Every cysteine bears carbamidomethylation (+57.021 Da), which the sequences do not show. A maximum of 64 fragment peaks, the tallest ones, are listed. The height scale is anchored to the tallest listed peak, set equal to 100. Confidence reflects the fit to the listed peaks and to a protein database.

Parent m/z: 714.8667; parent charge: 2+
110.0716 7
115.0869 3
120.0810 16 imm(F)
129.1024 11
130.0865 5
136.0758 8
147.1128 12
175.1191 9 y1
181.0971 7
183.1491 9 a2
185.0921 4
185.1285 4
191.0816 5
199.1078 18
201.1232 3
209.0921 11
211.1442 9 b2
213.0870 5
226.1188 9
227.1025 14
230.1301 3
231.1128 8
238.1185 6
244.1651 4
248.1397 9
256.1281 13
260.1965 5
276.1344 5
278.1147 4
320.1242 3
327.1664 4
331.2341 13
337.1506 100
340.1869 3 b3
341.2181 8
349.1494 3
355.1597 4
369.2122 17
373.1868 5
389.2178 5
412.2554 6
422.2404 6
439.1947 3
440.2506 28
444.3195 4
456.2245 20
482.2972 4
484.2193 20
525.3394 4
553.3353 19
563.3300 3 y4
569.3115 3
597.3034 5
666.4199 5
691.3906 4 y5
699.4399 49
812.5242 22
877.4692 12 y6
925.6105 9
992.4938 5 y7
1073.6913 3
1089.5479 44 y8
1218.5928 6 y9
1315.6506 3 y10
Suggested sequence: IPEPDWQQFIR
Reliability: 0.99
Competing matches: none
Mods: none; Chemical formula: C67H97N17O18; Theoretical neutral mass: 1427.7197 Da; Precursor mass error: -0.6 ppm; Backbone bonds with an ion: 8 of 10; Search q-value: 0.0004; Stretches of unproven order: Q8-I10

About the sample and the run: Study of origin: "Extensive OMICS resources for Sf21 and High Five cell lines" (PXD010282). The study covers Spodoptera frugiperda and Trichoplusia ni. Experimental condition: strain: Sf21; material: cells; extract: tryptic peptides, high pH reversed-phase prefractionated; method: MaxQuant Andromeda peak list, HCD FTMS. The peptides come from proteins digested with trypsin. Peaks come from MaxQuant's processed lists, in which most multiply charged fragments are given as 1+.